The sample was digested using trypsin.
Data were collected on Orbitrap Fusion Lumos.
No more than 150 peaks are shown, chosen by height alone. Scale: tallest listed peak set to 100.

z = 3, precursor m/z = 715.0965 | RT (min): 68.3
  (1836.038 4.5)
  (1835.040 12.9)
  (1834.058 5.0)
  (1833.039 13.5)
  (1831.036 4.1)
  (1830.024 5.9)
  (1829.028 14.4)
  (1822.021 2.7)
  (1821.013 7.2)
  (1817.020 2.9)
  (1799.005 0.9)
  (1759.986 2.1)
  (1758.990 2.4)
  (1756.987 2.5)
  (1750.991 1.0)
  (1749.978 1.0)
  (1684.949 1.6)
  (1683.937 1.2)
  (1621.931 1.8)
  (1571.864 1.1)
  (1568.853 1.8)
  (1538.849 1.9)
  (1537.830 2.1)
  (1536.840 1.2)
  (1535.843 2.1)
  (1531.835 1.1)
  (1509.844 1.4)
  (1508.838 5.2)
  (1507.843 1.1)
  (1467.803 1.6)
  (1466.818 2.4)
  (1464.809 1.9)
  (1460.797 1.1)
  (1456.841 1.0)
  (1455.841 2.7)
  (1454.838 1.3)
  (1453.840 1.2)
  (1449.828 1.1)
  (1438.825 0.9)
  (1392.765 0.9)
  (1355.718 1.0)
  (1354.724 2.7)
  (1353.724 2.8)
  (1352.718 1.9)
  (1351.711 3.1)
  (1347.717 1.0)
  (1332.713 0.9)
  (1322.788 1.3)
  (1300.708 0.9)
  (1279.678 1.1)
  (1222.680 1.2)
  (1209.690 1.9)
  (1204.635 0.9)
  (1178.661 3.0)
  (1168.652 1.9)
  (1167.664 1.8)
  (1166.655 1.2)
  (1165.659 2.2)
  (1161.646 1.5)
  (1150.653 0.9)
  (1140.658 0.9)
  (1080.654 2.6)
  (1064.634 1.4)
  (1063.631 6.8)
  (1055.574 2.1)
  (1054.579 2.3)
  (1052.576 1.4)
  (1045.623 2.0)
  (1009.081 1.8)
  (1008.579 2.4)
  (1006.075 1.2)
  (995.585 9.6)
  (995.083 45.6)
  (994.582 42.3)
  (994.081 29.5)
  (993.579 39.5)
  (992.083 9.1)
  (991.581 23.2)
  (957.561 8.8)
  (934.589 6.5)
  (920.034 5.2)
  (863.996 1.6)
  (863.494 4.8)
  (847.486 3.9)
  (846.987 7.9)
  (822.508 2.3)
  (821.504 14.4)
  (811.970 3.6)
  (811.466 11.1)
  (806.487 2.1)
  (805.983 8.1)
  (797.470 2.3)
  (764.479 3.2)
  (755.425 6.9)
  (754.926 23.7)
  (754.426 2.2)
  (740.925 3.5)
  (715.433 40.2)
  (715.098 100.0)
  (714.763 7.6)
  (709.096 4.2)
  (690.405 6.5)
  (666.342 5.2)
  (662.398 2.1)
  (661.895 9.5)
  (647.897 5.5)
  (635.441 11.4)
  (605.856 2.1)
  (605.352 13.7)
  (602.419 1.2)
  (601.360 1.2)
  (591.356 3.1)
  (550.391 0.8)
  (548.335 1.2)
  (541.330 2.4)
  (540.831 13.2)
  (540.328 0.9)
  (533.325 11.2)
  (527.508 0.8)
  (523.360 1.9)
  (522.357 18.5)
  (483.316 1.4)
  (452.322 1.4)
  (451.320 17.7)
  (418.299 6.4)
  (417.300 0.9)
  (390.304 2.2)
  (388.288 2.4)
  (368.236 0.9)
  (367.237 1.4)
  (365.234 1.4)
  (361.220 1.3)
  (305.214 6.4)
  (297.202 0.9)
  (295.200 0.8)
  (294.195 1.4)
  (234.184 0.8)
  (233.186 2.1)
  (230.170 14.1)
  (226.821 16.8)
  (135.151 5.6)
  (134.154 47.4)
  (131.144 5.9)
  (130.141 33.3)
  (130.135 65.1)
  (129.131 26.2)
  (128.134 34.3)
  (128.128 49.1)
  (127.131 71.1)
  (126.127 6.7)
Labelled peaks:
126.127,reporter
127.131,reporter
128.128,reporter
128.134,reporter
129.131,reporter
130.135,reporter
130.141,reporter
131.144,reporter
134.154,reporter
135.151,reporter
305.214,tag ion
390.304,a1
418.299,b1
451.320,y1
452.322,y1 13C
483.316,b3(2+)
522.357,y2
523.360,y2 13C
533.325,b2
540.831,b4(2+)
541.330,b4(2+) 13C
548.335,DK[+304.2071] internal
605.352,b5(2+)
605.856,b5(2+) 13C
635.441,y3
661.895,b6(2+)
662.398,b6(2+) 13C
690.405,b7(2+)
709.096,precursor-H2O(3+)
715.098,precursor(3+)
715.433,precursor(3+) 13C
754.926,b8(2+)
755.425,b8(2+) 13C
764.479,y4
797.470,y9-NH3(2+)
805.983,y9(2+)
806.487,y9(2+) 13C
811.466,b9(2+)
811.970,b9(2+) 13C
821.504,y5
822.508,y5 13C
846.987,b10(2+)
847.486,b10(2+) 13C
863.494,y10(2+)
863.996,y10(2+) 13C
934.589,y6
1045.623,y7-H2O
1063.631,y7
1064.634,y7 13C
1080.654,b4
1178.661,y8
1209.690,b5
1322.788,b6
1508.838,b8
1509.844,b8 13C
1621.931,b9
Hits:
  [+304.2071]-LDK[+304.2071]DELGEIAK[+304.2071] [almost certain]
Molecular formula: C77[13C]21H166N16[15N]6O29; Calculated mass: 2142.2718 Da; Error: -1.9 ppm; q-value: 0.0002; Precursor neutral mass: 2142.268 Da